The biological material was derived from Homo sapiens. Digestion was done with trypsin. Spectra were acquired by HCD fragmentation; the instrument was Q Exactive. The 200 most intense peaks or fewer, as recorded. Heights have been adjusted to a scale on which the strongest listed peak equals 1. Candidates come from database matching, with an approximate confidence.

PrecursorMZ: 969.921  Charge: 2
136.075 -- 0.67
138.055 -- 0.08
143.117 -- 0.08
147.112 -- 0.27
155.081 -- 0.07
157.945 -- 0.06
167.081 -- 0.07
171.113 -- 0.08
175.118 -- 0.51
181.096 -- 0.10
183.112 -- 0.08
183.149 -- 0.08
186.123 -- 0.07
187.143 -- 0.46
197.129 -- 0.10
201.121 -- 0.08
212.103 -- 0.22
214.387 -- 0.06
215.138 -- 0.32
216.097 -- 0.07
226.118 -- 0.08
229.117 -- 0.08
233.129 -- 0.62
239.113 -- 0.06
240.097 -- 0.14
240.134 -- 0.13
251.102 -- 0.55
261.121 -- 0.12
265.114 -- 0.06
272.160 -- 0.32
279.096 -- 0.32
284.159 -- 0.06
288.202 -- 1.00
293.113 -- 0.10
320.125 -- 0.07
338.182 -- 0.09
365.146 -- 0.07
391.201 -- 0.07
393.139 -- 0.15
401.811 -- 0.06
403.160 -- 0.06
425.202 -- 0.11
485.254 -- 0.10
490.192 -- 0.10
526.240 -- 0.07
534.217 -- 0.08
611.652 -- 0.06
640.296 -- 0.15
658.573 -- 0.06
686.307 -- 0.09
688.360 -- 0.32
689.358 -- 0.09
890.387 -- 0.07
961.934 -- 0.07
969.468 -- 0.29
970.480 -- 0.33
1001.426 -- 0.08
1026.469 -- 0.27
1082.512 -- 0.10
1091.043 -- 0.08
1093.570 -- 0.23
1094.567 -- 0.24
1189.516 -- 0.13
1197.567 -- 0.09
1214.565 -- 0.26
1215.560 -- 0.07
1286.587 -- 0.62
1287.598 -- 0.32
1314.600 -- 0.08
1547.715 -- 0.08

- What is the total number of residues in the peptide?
  16 amino acid residues.

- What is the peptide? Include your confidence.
  * DYNPYPYSDAINTYDK (99%)

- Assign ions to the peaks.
    136.075 Y immonium
  1286.587 y11
  251.102 a2
  279.096 b2
  1287.598 y11+i
  147.112 y1
  1026.469 y9
  393.139 b3
  640.296 y5
  425.202 y3
  490.192 b4
  534.217 int. PYSDA
  365.146 a3